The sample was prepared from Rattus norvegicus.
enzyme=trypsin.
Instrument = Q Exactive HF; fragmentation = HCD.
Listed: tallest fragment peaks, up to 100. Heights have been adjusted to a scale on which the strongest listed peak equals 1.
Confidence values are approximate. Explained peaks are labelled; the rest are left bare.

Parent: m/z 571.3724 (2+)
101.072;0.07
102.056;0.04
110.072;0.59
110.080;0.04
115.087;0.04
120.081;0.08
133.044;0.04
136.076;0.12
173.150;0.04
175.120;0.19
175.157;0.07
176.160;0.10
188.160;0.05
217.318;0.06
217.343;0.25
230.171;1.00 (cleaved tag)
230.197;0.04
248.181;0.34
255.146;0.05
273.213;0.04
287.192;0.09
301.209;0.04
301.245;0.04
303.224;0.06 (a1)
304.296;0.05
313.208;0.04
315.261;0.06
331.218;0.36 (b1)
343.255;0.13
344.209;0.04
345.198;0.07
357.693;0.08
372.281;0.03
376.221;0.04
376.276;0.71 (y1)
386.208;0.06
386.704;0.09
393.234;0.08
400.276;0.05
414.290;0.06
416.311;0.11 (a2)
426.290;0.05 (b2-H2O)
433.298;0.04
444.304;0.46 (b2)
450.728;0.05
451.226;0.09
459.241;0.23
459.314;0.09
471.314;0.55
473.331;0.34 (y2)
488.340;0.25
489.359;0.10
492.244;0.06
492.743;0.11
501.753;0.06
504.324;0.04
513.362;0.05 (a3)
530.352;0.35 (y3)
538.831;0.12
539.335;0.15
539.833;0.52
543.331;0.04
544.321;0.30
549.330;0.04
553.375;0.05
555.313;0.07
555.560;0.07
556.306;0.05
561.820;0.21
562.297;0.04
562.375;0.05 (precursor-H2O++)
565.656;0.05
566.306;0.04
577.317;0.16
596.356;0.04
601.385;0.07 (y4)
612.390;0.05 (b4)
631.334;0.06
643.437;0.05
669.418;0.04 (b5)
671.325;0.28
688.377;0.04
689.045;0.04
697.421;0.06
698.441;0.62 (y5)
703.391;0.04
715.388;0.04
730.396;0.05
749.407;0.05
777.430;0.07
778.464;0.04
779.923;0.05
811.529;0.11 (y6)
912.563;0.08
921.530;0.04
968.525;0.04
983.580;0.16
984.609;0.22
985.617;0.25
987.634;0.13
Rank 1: (+229.16)-TLPAGPK(+229.16) (99%)
PTMs: a TMT 6/10/11-plex tag on the N-terminus and a TMT 6/10/11-plex tag on K7
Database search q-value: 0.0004
Protein match: U3 small nucleolar RNA-associated protein 18 homolog (Utp18, A0A8I5ZPJ9)
Location: 134-140
Order not fixed by the main ion series: none